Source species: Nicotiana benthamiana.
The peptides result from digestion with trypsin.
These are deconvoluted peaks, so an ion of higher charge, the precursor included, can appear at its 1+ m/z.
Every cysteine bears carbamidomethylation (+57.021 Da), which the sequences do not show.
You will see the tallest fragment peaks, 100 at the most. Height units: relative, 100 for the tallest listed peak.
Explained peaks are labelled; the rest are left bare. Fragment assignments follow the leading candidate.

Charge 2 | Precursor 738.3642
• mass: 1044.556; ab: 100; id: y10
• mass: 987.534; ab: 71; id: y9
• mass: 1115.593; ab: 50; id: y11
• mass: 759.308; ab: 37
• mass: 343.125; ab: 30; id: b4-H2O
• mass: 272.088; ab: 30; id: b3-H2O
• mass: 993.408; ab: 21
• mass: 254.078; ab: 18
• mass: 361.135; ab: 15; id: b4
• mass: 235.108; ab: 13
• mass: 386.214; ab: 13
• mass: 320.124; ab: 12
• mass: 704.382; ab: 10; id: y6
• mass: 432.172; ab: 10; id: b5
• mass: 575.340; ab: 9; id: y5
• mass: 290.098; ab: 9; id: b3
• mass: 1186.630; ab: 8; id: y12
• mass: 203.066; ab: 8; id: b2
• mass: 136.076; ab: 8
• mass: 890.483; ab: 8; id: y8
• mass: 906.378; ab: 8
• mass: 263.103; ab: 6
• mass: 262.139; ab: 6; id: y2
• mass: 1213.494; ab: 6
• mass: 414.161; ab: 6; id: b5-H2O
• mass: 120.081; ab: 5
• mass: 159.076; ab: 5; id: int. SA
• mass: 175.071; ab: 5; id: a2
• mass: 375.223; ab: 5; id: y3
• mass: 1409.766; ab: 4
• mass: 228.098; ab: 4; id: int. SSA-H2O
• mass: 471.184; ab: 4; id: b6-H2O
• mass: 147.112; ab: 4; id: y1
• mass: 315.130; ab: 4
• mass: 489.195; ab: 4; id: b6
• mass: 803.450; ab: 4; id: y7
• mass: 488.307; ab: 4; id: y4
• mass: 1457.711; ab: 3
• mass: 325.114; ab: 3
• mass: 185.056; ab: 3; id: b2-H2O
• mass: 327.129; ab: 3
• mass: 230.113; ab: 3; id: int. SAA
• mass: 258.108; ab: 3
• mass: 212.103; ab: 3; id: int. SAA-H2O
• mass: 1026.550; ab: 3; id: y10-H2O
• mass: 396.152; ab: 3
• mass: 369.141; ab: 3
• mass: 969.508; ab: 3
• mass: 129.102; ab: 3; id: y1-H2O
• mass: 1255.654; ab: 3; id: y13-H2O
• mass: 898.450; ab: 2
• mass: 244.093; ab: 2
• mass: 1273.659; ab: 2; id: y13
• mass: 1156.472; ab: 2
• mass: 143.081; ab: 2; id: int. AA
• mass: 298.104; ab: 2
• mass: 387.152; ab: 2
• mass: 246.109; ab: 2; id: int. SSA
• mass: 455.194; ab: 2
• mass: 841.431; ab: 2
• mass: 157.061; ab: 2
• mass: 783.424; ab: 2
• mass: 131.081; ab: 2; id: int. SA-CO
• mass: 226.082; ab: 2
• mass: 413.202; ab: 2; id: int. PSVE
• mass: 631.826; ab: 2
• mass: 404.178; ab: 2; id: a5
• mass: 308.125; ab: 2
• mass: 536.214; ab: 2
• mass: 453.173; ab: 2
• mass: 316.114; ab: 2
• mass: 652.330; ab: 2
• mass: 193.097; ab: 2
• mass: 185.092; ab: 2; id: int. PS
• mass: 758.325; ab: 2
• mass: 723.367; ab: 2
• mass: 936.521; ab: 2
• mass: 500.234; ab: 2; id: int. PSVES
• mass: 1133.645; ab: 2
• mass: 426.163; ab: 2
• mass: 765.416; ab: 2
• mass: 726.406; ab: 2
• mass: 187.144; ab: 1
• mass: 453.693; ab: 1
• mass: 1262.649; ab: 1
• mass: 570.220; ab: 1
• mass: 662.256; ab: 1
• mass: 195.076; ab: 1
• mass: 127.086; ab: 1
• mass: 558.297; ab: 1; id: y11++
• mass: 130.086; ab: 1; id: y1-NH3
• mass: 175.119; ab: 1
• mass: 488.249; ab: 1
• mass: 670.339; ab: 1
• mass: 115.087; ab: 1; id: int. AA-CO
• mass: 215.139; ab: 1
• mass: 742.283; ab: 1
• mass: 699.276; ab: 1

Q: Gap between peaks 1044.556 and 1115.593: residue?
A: That is a gap of 71.037, so it matches alanine (A) (residue mass 71.037).

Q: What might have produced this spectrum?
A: DSSAAGPSVESLLDK, 99%

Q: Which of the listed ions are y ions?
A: y1, y2, y3, y4, y5, y6, y7, y8, y9, y10, y11, y12 and y13.

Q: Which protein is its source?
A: Protein TIC 62, chloroplastic (LOC104224400, A0A1U7WAS8, Nicotiana sylvestris), residues 399 to 413; the same sequence is also encoded elsewhere (other genes: 1).

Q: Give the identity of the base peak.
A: Assignment for m/z 1044.556: y10, i.e. the last 10 residues (GPSVESLLDK), charge 1+.